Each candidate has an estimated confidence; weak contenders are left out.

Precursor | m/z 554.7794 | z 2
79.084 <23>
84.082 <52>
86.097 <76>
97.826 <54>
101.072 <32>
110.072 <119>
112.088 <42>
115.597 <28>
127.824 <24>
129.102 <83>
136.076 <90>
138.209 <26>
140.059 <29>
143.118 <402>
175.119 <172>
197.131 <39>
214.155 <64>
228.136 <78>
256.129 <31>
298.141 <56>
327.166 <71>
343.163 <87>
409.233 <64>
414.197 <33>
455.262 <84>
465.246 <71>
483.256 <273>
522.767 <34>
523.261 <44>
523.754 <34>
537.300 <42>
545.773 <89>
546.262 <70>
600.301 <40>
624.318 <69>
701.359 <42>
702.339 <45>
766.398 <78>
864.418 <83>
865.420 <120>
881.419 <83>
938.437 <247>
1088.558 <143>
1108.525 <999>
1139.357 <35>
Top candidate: (+57.02)-LGDAASQPHR - 0.85
Mass error: +1.9 ppm
Explained intensity: 39%
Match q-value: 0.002
Species: Pseudomonas aeruginosa
Neutral mass: 1107.544 Da
Peaks accounted for: y1 = 175.12; y3 = 409.23; y5 = 624.32; y7 = 766.40; y8 = 881.42; y9 = 938.44; b2 = 228.14; b3 = 343.16; b4 = 414.20; a1 = 143.12; prec-H2O^2 = 545.77; prec-NH3^2 = 546.26; immonium L/I = 86.10; immonium Q = 101.07; immonium H = 110.07; immonium R-NH3 = 112.09

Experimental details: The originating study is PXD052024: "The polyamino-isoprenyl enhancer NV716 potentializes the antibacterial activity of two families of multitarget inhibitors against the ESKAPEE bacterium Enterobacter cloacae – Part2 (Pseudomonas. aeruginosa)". Biological source: Pseudomonas aeruginosa BWHPSA046. Recorded for this sample: strain: PAO1; material: total cell lysate; extract: streptavidin enrichment of desthiobiotin-clicked proteins. The protein sample was treated with trypsin for digestion. For these measurements the instrument was Q Exactive Plus. Where isotope peaks gave a fragment's charge, it was converted to its singly charged m/z.